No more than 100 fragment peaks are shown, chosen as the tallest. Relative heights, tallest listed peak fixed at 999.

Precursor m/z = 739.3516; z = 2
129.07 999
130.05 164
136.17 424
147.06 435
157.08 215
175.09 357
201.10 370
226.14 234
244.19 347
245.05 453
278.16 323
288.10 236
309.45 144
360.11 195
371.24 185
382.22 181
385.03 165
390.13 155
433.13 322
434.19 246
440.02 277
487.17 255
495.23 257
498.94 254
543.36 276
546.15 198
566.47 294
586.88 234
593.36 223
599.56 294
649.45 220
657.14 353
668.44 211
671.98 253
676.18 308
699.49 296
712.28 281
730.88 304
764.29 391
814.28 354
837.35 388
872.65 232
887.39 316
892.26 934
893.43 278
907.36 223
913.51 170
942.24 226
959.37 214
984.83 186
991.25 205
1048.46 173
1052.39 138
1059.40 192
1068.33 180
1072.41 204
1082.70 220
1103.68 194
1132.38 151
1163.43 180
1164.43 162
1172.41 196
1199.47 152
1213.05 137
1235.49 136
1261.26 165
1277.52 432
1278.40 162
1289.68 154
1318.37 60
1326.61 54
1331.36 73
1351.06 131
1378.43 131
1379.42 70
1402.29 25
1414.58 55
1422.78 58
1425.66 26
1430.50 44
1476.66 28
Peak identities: 175.09 is y1 +R | 433.13 is y3 +EE | 546.15 is y4 +I | 764.29 is y6 +MS | 892.26 is y7 +Q | 1048.46 is y9 +GV | 1277.52 is y12 +DGG | 1378.43 is y13 +T | 201.10 is b2 +VT | 487.17 is b6 | 157.08 is y1-H2O | 288.10 is a3 | 893.43 is y7 iso1 | 1278.40 is y12 iso1 | 1379.42 is y13 iso1
Best candidate: VTDGGGVQMSIEER
Confidence: 0.99
Cleavages seen: 9 of 13
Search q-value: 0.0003
Observed mass: 1476.689 Da
Order taken from the database: D3-G5, M9-S10

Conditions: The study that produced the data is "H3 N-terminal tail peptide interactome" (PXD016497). The analysed material came from Xenopus laevis. Sample details: material: egg extract; extract: biotinylated H3.3 N-terminal tail peptide pull-down, streptavidin beads. The digest was prepared with trypsin. The instrument in this experiment was Orbitrap Fusion; ions were fragmented by HCD. Fragment masses are of low resolution, good to about 0.5 m/z.